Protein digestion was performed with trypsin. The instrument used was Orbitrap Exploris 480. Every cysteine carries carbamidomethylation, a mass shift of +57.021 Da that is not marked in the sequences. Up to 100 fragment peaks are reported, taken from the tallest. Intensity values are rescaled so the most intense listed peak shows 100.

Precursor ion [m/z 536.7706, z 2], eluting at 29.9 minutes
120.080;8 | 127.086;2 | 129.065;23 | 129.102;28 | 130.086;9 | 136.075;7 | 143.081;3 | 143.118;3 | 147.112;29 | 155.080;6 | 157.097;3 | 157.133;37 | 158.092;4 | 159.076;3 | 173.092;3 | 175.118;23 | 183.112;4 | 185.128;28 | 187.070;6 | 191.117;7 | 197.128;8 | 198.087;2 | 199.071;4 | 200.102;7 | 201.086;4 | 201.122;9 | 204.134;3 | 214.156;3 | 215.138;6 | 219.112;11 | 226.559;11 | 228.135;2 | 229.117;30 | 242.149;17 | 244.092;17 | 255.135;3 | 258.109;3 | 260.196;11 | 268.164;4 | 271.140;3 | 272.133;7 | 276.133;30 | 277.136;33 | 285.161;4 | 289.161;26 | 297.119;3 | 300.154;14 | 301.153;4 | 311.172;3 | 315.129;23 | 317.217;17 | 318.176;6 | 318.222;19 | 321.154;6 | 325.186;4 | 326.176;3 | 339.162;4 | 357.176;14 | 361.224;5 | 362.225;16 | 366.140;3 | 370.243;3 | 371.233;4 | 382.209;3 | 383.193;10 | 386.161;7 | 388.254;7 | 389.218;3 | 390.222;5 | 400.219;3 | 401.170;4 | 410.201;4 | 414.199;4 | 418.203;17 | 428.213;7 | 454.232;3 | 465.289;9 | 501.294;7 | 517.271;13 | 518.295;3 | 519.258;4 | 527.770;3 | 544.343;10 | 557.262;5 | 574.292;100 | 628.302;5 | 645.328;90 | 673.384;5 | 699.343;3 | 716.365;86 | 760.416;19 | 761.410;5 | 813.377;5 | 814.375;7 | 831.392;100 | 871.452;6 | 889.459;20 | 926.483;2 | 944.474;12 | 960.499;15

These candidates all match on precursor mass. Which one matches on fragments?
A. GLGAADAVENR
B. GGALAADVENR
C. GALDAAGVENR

Which one? C, GALDAAGVENR. A count of matched b and y ions gives 5 for A, 4 for B and 13 for C.

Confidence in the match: confident
Annotation: [(129.07, "b2+"), (129.10, "GV-CO internal"), (143.08, "AA internal"), (157.10, "GV internal"), (158.09, "y1-NH3+"), (159.08, "DA-CO internal"), (175.12, "y1+"), (187.07, "DA internal"), (200.10, "AAG internal"), (201.12, "LD-CO internal"), (214.16, "a3+"), (228.14, "AGV internal"), (229.12, "LD internal"), (242.15, "b3+"), (244.09, "EN internal"), (258.11, "DAA internal"), (272.13, "y2-NH3+"), (289.16, "y2+"), (300.15, "ALD internal"), (315.13, "DAAG internal"), (339.16, "b4-H2O+"), (357.18, "b4+"), (400.22, "a5+"), (410.20, "b5-H2O+"), (418.20, "y3+"), (428.21, "b5+"), (517.27, "y4+"), (527.77, "precursor-H2O++"), (557.26, "y5-NH3+"), (574.29, "y5+"), (628.30, "y6-NH3+"), (645.33, "y6+"), (699.34, "y7-NH3+"), (716.37, "y7+"), (813.38, "y8-H2O+"), (831.39, "y8+"), (944.47, "y9+")]
Probable second peptide in the scan: LAESEGVQIK (2+), giving y1+ 147.11, b2+ 185.13, y2+ 260.20, y3+ 388.25, y5+ 544.34, y6+ 673.38, y7+ 760.42, y8+ 889.46, y9+ 960.50